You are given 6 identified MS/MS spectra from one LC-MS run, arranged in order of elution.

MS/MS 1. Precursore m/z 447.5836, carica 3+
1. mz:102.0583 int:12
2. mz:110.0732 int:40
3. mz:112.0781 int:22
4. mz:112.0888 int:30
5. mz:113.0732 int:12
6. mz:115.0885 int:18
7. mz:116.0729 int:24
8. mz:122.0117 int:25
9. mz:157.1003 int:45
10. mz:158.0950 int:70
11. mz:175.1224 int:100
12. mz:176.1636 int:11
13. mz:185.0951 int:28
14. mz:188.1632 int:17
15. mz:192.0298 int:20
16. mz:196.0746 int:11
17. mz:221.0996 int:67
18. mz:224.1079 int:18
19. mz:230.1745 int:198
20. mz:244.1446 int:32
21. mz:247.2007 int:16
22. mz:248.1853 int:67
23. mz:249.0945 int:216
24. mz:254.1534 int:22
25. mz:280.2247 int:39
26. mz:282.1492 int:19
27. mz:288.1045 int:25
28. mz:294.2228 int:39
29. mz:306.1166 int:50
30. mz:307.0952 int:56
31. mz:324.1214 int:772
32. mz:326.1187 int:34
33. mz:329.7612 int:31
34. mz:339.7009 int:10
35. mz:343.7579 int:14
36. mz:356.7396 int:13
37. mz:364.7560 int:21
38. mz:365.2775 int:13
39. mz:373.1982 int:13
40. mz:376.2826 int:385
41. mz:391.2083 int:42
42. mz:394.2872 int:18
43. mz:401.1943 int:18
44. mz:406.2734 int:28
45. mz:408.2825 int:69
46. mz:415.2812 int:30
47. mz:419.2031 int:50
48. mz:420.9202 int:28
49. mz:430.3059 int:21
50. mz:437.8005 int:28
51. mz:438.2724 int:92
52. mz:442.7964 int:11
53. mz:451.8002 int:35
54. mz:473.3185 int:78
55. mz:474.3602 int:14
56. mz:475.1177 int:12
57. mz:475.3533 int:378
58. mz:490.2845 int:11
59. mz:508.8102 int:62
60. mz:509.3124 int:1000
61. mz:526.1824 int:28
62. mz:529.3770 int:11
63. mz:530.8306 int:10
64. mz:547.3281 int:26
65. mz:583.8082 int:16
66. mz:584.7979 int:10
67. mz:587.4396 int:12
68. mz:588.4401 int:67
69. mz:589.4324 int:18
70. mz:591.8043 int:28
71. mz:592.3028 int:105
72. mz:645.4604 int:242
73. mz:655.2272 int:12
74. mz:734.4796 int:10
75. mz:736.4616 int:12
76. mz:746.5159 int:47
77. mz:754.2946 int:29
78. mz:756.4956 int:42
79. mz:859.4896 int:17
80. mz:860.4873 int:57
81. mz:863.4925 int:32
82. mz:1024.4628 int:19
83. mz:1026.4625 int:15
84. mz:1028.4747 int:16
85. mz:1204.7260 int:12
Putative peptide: [+229.1629]-K[+229.1629]VESDC[+45.9877]R (90%)
Peak labels:
b5++: 509.31
y2: 324.12
tag ion: 230.17
y1: 175.12
y1-NH3: 158.10
b3++: 408.28
y2-NH3: 307.10
b1++: 294.22
b4++: 451.80
R-NH3 immonium: 112.09
y6: 754.29
y4: 526.18
b6++: 583.81
b2++: 343.76
E immonium: 102.06
b1: 587.44
y5: 655.23
b4-H2O++: 442.80

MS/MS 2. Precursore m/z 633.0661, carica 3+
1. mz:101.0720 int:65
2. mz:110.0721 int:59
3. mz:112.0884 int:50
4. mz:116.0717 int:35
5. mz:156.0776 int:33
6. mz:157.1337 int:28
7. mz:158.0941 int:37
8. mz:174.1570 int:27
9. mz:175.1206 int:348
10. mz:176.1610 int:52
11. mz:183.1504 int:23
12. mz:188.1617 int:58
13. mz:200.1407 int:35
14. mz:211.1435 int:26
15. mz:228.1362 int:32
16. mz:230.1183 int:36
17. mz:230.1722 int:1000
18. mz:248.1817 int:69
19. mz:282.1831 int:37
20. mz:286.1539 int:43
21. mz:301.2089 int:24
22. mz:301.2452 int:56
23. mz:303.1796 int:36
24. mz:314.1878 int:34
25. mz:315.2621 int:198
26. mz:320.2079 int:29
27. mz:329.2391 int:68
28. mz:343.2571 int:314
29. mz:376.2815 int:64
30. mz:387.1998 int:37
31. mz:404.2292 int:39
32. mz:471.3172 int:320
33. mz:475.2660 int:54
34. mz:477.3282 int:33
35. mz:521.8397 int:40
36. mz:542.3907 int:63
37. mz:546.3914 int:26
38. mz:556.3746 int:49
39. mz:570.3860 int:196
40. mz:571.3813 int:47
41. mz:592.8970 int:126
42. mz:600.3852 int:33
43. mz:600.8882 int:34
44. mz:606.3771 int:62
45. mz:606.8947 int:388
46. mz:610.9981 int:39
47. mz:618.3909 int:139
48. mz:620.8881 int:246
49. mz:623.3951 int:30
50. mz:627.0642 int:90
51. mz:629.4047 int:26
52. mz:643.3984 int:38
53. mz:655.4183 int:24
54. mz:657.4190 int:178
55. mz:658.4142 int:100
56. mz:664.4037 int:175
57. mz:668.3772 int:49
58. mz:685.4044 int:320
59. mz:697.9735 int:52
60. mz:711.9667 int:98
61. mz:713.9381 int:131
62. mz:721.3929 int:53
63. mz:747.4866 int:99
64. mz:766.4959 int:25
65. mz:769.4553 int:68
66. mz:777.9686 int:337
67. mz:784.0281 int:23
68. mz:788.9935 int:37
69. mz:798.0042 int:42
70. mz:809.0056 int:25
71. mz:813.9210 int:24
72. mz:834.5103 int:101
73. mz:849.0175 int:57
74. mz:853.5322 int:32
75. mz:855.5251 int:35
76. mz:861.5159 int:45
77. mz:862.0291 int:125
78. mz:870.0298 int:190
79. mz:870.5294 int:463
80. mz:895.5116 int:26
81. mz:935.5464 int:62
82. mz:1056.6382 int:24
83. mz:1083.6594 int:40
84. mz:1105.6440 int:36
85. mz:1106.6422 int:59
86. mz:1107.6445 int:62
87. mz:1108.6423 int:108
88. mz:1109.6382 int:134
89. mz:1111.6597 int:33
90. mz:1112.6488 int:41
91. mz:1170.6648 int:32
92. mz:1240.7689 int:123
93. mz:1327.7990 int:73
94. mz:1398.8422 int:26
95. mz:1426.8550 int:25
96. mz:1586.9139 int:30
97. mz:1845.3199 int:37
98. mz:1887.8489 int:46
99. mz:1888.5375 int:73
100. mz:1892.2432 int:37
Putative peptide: (+229.16)-IQVSPTK(+229.16)PLATQR (99%)
Chemical formula: C79[13C]8H151N21[15N]2O23; Calculated mass: 1896.1562 Da; Error: +10.7 ppm; Bond coverage: 11 of 12; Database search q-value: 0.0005
Peak labels:
tag ion: 230.17
b7++: 606.89
y1: 175.12
y12++: 777.97
b2: 471.32
y6: 685.40
b1: 343.26
y9++: 620.89
a1: 315.26
b3: 570.39
b4: 657.42
y10++: 664.40
y11++: 713.94
b12++: 862.03
y9: 1240.77
b10++: 747.49
b9++: 711.97
precursor-H2O+++: 627.06
y10: 1327.80
y12-NH3++: 769.46
Q immonium: 101.07
a3: 542.39
y4: 475.27
R-NH3 immonium: 112.09
internal-PTK(+229.16): 556.37
y6-NH3: 668.38
y2-NH3: 286.15
b11++: 798.00
y7++: 521.84
y3: 404.23
internal-SPTK(+229.16): 643.40
y3-NH3: 387.20
internal-PLA: 282.18
y1-NH3: 158.09
y2: 303.18
internal-QV-CO: 200.14
b6: 855.53
internal-QV: 228.14
b8++: 655.42

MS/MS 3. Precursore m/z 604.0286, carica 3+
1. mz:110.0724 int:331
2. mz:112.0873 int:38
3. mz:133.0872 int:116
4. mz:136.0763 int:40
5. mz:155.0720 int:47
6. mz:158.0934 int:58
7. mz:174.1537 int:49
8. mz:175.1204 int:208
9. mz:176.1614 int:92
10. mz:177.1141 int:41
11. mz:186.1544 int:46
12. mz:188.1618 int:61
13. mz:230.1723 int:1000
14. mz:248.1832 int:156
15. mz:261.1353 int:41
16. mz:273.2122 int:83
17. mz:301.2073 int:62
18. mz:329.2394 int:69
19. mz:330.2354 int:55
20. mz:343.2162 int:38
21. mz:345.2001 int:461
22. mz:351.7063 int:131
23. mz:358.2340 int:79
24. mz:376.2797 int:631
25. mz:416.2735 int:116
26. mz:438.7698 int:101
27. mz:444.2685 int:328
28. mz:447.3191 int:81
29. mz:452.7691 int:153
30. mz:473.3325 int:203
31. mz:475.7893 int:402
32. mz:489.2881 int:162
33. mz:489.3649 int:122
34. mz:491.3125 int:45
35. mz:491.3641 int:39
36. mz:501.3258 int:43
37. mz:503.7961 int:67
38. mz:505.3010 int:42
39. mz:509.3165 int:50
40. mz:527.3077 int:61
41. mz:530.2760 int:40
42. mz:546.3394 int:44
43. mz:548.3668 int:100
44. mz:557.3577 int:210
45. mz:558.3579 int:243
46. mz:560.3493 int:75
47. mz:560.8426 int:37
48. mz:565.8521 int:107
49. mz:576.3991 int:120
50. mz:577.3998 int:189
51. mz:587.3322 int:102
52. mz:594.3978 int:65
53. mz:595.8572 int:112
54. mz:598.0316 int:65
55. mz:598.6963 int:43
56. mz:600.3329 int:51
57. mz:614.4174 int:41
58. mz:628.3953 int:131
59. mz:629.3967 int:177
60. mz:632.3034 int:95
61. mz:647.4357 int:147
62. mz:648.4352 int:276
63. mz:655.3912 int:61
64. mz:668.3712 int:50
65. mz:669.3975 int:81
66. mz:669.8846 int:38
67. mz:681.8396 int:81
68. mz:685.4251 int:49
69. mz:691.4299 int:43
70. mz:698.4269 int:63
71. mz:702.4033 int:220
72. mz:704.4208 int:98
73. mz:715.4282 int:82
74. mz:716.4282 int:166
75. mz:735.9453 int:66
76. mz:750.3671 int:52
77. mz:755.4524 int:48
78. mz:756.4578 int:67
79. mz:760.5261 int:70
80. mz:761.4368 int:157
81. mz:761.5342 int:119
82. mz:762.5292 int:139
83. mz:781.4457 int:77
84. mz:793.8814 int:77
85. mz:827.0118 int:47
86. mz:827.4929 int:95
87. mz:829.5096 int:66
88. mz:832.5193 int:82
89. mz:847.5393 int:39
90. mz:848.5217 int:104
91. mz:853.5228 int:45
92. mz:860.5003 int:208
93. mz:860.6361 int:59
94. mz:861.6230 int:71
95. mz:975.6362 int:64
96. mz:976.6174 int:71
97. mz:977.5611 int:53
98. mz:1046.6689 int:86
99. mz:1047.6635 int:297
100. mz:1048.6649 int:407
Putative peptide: (+229.16)-FVLDGVPPAHTAK(+229.16) (99%)
Chemical formula: C79[13C]8H138N18[15N]2O21; Calculated mass: 1809.0554 Da; Error: +4.7 ppm; Bond coverage: 9 of 12; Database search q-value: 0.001
Peak labels:
tag ion: 230.17
y1: 376.28
y7++: 475.79
H immonium: 110.07
b6: 860.50
b5: 761.44
y3: 548.37
b4: 704.42
a6: 832.52
y2: 447.32
y5: 756.46
precursor-H2O+++: 598.03
y4: 685.43
y6: 853.52
y4++: 343.22

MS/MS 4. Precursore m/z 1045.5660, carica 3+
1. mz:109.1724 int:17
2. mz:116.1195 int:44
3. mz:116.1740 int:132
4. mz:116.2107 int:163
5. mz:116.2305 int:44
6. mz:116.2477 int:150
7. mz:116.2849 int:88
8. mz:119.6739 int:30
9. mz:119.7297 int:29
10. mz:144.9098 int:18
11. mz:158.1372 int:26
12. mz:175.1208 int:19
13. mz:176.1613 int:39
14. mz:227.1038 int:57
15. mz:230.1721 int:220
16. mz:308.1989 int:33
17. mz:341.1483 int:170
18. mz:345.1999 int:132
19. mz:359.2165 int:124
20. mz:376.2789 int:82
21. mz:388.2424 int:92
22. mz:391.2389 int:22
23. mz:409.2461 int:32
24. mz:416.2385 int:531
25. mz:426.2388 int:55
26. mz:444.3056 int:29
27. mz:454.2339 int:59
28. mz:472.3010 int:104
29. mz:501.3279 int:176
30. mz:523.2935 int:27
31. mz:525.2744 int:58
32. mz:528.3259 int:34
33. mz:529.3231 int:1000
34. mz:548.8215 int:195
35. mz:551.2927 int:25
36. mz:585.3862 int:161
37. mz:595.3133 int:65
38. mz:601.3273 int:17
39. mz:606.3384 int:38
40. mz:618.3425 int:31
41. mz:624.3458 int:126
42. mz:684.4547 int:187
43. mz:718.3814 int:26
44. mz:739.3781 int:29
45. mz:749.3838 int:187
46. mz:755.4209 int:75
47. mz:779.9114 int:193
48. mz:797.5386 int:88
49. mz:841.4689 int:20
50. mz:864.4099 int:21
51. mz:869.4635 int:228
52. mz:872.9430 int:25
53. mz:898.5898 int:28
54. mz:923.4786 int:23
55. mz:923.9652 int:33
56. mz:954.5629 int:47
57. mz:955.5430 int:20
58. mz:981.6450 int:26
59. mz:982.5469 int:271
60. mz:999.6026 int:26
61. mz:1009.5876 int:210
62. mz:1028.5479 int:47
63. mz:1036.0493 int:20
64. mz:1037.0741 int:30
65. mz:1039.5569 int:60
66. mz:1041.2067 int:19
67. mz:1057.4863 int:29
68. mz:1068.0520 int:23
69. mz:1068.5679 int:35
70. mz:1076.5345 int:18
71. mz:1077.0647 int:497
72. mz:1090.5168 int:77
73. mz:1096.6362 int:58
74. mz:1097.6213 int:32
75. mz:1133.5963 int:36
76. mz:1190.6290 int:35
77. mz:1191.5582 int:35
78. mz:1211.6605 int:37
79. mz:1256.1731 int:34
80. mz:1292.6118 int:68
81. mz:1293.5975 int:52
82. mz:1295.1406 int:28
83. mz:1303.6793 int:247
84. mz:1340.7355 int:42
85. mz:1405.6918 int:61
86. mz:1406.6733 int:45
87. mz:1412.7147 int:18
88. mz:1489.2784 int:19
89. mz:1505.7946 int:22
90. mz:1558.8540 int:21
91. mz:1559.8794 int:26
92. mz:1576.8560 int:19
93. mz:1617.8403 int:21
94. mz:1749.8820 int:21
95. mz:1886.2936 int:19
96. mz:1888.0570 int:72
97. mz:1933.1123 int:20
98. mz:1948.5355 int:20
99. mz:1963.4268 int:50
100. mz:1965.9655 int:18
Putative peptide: [+229.1629]-DAIPENLPPLTADFAEDK[+229.1629]DVC[+45.9877]K[+229.1629] (90%)
Peak labels:
b3: 529.32
b2: 416.24
y15++: 1077.06
b7: 982.55
y19++: 1303.68
b6: 869.46
tag ion: 230.17
y5++: 548.82
y9++: 779.91
a3: 501.33
internal-PEN: 341.15
b1: 345.20
y3: 624.35
a2: 388.24
y1: 376.28
b5: 755.42
internal-PPLTAD: 595.31
precursor-H2O+++: 1039.56
internal-IPEN: 454.23
y5: 1096.64
y2: 525.27
internal-PE: 227.10
y6++: 606.34
y6: 1211.66
y17++: 1190.63
b19++: 1256.17
internal-LPP: 308.20
internal-PPLT: 409.25
y4: 739.38
y11++: 872.94
y15-H2O++: 1068.05
b13-H2O: 1558.85
a6: 841.47
b13: 1576.86

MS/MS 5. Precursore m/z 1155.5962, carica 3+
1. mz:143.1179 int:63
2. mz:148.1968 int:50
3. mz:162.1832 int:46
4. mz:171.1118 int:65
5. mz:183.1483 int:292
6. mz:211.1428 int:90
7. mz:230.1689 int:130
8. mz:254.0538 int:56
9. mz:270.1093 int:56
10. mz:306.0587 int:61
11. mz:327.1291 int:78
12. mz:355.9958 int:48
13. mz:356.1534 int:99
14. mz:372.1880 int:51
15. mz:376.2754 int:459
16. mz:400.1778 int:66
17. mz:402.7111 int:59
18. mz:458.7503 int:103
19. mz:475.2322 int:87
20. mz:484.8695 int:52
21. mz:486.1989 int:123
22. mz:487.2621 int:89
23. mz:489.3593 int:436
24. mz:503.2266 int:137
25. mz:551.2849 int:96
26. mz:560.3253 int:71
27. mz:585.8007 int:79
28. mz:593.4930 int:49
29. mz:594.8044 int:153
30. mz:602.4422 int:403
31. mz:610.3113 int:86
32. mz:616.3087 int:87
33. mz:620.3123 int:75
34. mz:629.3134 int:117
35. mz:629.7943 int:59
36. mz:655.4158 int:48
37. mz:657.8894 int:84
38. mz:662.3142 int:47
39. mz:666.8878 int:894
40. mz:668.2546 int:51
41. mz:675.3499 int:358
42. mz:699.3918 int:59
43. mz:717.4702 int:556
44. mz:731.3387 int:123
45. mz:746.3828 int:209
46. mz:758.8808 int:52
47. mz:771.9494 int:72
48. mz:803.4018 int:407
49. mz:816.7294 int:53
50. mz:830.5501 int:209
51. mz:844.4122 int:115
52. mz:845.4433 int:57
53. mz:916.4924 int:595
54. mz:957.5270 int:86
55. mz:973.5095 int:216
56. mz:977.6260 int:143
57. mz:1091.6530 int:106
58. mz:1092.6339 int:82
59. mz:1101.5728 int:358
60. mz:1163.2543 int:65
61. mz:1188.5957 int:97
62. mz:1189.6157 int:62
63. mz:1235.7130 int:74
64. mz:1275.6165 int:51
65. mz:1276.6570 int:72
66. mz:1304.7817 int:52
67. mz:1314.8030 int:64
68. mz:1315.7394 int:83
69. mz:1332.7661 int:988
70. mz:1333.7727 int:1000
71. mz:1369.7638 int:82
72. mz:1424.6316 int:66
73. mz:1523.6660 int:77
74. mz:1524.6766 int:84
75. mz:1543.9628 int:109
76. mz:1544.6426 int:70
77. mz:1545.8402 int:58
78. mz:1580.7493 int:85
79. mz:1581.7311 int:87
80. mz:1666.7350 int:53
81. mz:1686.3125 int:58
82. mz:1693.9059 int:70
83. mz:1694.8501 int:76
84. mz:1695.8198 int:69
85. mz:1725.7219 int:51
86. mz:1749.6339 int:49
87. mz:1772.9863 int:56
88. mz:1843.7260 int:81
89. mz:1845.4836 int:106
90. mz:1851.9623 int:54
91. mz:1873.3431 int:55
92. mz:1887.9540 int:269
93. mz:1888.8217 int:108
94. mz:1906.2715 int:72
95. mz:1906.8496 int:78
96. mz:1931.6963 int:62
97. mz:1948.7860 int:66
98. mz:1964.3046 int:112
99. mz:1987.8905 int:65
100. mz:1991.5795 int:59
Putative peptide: [+229.1629]-QTTDAGLGQSSC[+45.9877]VGIGGDPIPGSNFIDILK[+229.1629] (90%)
Peak labels:
y10 isotope: 1333.77
y10: 1332.77
y10++: 666.89
b7: 916.49
y4: 717.47
y1: 376.28
y2: 489.36
b6: 803.40
y3: 602.44
b9: 1101.57
b4: 675.35
internal-PI-CO: 183.15
b8: 973.51
b5: 746.38
y5: 830.55
y6: 977.63
internal-PGSNF: 503.23
tag ion: 230.17
y7: 1091.65
internal-PGSN: 356.15
b10: 1188.60
internal-PI: 211.14
internal-PGSNFI: 616.31
y10-H2O++: 657.89
y10-NH3: 1315.74
internal-GGDP: 327.13
y9: 1235.71
y12++: 771.95
b3: 560.33
b12: 1424.63
internal-GL: 171.11
internal-GL-CO: 143.12
internal-GDP: 270.11
b11: 1275.62

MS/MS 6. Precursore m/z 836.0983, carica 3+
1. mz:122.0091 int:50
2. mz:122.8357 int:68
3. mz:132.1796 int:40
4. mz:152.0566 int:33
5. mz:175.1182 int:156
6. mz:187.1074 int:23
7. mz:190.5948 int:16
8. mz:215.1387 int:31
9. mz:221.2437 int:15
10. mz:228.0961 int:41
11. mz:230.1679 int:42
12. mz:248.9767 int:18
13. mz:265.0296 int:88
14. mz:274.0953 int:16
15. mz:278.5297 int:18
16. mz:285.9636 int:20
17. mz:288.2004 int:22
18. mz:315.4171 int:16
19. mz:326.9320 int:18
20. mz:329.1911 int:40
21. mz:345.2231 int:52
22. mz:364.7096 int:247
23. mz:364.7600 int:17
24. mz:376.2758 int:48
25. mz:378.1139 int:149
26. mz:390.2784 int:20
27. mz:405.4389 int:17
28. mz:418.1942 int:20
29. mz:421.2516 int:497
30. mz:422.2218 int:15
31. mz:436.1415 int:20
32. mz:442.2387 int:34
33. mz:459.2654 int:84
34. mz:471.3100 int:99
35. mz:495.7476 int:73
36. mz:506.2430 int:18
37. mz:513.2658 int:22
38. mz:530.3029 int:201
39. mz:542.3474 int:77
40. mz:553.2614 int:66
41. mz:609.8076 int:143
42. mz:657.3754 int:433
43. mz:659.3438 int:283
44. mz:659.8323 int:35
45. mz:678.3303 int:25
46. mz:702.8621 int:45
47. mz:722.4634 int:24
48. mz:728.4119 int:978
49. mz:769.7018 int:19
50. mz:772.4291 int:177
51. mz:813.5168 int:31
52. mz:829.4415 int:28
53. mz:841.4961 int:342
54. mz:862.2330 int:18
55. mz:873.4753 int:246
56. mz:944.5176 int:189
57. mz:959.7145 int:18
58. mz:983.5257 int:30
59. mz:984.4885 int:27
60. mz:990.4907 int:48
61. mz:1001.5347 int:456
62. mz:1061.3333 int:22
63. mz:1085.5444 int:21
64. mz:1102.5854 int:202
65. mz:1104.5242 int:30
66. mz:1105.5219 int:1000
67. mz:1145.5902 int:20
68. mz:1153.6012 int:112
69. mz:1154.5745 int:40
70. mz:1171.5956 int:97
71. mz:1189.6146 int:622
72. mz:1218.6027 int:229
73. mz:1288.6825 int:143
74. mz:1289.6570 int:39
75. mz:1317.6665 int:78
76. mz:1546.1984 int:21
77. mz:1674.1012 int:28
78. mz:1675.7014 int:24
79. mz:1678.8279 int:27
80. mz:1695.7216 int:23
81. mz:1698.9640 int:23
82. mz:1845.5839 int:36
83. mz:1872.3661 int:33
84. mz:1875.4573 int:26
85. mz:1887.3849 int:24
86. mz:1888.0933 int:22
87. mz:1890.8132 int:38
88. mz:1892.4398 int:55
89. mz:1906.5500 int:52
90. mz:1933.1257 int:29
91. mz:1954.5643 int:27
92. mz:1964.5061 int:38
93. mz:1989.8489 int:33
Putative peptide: [+229.1629]-AGLADAIC[+45.9877]DLVSTGATLEANGLR (90%)
Peak labels:
b9: 1105.52
b6: 728.41
y12: 1189.61
y10: 1001.53
b5: 657.38
b7: 841.50
y6: 659.34
y8: 873.48
b10: 1218.60
y11: 1102.59
y5: 530.30
y9: 944.52
y7: 772.43
y1: 175.12
internal-IC[+45.9877]D: 378.11
y13: 1288.68
b3: 471.31
y12-H2O: 1171.60
internal-C[+45.9877]D: 265.03
y4: 459.27
b11: 1317.67
b4: 542.35
y3: 345.22
b8: 990.49
tag ion: 230.17
y4-NH3: 442.24
internal-TL: 215.14
y10-H2O: 983.53
internal-VS: 187.11
y2: 288.20

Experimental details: A single TMT-labelled proteomics run of an Erwinia sample, apparently testing acquisition settings (Top10 HCD, isolation width 2, stepped collision energy 45, 60 min gradient). Proteins were subjected to digestion with trypsin. The peptide ions were fragmented by HCD.